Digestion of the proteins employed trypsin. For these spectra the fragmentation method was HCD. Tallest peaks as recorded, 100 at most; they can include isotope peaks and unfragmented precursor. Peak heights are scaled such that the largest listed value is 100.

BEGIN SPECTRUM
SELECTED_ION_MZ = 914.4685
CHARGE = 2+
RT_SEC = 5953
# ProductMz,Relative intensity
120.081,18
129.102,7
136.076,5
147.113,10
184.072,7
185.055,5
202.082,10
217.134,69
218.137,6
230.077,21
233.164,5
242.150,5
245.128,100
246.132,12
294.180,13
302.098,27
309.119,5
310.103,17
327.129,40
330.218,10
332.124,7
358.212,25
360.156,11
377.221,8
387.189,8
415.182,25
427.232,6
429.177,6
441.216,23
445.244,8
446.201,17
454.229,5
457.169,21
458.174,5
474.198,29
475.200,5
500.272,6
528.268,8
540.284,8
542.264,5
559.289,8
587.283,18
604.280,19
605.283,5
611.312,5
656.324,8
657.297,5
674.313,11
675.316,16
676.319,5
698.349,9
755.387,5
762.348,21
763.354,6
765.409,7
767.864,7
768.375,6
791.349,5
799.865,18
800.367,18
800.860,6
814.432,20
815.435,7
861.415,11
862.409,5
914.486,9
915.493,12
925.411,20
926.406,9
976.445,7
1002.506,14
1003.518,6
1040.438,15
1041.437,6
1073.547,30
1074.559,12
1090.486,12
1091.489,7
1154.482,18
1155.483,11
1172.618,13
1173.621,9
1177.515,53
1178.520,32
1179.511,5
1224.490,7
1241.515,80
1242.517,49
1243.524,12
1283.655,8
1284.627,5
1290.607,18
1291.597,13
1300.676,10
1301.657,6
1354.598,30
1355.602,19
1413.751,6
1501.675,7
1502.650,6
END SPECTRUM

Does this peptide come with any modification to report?
Yes; deamidation on N1.

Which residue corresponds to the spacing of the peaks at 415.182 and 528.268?
The gap is 113.086, which matches leucine or isoleucine (L/I), residue mass 113.084.

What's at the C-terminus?
Lysine, written K.

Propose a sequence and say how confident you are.
1. N[Deamidated]GEIIQVASTPQEVVDK: confident, 99%

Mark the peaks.
129.10 (y1-H2O), 147.11 (y1), 302.10 (b3), 387.19 (a4), 415.18 (b4), 500.27 (a5), 528.27 (b5), 656.32 (b6), 755.39 (b7), 814.43 (y7), 815.44 (y7+i), 1002.51 (y9), 1003.52 (y9+i), 1073.55 (y10), 1074.56 (y10+i), 1172.62 (y11), 1173.62 (y11+i), 1283.66 (y12-NH3), 1300.68 (y12), 1413.75 (y13)

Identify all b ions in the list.
b3, b4, b5, b6 and b7.

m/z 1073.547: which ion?
The ion y10 accounts for m/z 1073.547: the last 10 residues (ASTPQEVVDK), charge 1+.

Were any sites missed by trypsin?
None present.

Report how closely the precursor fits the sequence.
Referenced to the computed m/z of 914.4704, the error is -2.0 ppm.